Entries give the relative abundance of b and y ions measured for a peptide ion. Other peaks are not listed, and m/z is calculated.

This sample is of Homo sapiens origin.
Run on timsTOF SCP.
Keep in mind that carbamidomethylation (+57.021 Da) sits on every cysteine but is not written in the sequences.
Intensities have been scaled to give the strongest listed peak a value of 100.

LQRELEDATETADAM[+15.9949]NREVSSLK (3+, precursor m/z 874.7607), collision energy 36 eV
385.21	77	b6++
398.25	55	b3
434.26	78	y4
466.76	100	y8++
575.80	59	y10++
719.35	65	y13++
769.42	72	b6
772.37	44	b14++
869.92	71	y16++
884.45	55	b7
1182.04	45	b21++
1286.62	58	b11

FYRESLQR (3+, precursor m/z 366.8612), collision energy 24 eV
303.18	34	y2
342.16	59	b5++
394.72	83	y6++
416.26	38	y3
467.24	62	b3
476.25	100	y7++
503.29	74	y4
632.34	86	y5
683.31	49	b5
796.40	44	b6

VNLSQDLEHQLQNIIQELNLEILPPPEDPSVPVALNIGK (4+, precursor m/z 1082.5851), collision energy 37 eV
308.19	15	y6++
317.22	5	y3
327.20	12	b3
406.26	16	y8++
455.79	17	y9++
547.83	18	y11++
605.35	40	y12++
615.38	11	y6
703.36	13	b12++
714.45	11	y7
766.92	8	y15++
770.40	7	b7
811.50	12	y8
815.45	100	y16++
816.92	19	b14++
873.46	31	b15++
928.53	14	y18++
997.60	10	y10
1002.01	14	b17++
1058.56	8	b18++
1094.66	2	y11
1106.61	10	y21++
1236.64	9	b21++
1291.71	9	y24++
1293.18	12	b22++
1338.73	5	y13
1349.72	11	b23++
1559.82	13	b27++
1629.88	2	y16

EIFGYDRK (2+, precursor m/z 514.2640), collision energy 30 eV
243.13	41	b2
303.21	45	y2
581.30	100	y4
638.33	67	y5
785.39	57	y6
881.42	43	b7

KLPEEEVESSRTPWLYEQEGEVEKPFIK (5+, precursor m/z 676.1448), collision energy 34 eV
242.19	42	b2
299.17	90	b5++
339.24	59	b3
407.27	70	y3
413.22	90	b7++
468.28	71	b4
477.74	6	b8++
495.29	66	y8++
504.32	37	y4
523.80	44	y9++
588.32	100	y10++
597.32	43	b5
632.41	67	y5
652.35	66	y11++
693.35	70	b12++
716.87	63	y12++
726.37	80	b6
741.88	35	b13++
761.46	17	y6
798.40	44	y13++
825.44	44	b7
834.92	60	b14++
854.94	32	y14++
860.52	32	y7
891.46	70	b15++
954.48	31	b8
989.57	25	y8
1046.59	44	y9
1175.63	35	y10

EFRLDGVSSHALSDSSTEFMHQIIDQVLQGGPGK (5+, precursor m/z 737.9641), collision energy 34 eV
301.19	46	y3
328.69	100	y7++
358.21	64	y4
378.22	43	y8++
415.23	59	y5
543.29	79	y6
564.78	93	b10++
656.37	72	y7
656.84	65	b12++
661.33	5	b5
755.44	34	y8
757.87	66	b14++
883.50	35	y9
895.42	42	b17++
959.94	57	b18++
991.48	37	b9
1111.61	25	y11

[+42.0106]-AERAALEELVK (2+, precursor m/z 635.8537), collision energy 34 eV
246.18	73	y2
359.27	100	y3
399.20	81	b3
488.31	72	y4
541.27	64	b5
617.35	39	y5
654.36	71	b6
730.43	65	y6
783.40	87	b7
801.47	65	y7
872.51	39	y8
912.44	97	b8
1025.53	58	b9
1124.59	17	b10

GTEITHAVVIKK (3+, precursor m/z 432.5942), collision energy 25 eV
275.21	65	y2
329.24	31	y6++
388.29	23	y3
397.77	32	y7++
448.29	100	y8++
487.36	67	y4
504.83	53	y9++
569.35	36	y10++
575.33	24	b11++
586.43	42	y5
639.31	18	b6
657.47	18	y6
710.35	31	b7
794.52	54	y7
809.42	18	b8
895.57	16	y8
908.48	22	b9
1008.66	12	y9

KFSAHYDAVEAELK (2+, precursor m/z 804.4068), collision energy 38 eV
260.20	100	y2
363.20	83	b3
389.24	64	y3
434.24	49	b4
571.30	49	b5
589.32	29	y5
759.42	25	y7
849.39	49	b7
874.45	59	y8
1037.52	6	y9
1174.57	37	y10
1219.57	6	b11

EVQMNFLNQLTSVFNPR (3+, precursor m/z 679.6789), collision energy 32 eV
632.35	75	y5
820.43	68	y7
862.41	71	b7
933.52	100	y8
1217.60	9	b10